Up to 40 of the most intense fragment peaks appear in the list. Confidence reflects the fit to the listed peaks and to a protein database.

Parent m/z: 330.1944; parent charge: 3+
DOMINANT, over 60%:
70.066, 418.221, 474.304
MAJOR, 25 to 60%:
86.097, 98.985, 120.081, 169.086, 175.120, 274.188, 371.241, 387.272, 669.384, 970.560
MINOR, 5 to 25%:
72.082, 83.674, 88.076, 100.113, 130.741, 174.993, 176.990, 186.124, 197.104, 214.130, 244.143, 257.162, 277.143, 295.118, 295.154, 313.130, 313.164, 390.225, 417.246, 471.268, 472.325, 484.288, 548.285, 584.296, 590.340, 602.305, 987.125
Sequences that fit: {"GRFGPSLVR": "99%"}
Monoisotopic mass: 987.5614 Da
Precursor mass error: -0.0 ppm
Backbone bonds with an ion: 6 of 8
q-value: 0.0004
Protein match: Transmembrane protein 201 (TMEM201, Q5SNT2)
Species: Homo sapiens
Neutral mass: 987.561 Da
Identified fragments:
70.066  immonium P
72.082  immonium V
86.097  immonium L/I
120.081  immonium F
175.120  y1
197.104  b2-NH3
214.130  b2
257.162  y2-NH3
274.188  y2
387.272  y3
390.225  a4
418.221  b4
474.304  y4
584.296  b6-H2O
602.305  b6

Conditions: This one is from Homo sapiens. Experimental condition: material: xenograft tumor from NSG mouse; clinical group: acute myeloid leukemia; extract: MHC class I peptides. The spectra come from peptides that were not subjected to protease digestion. Acquisition was done on Q Exactive HF.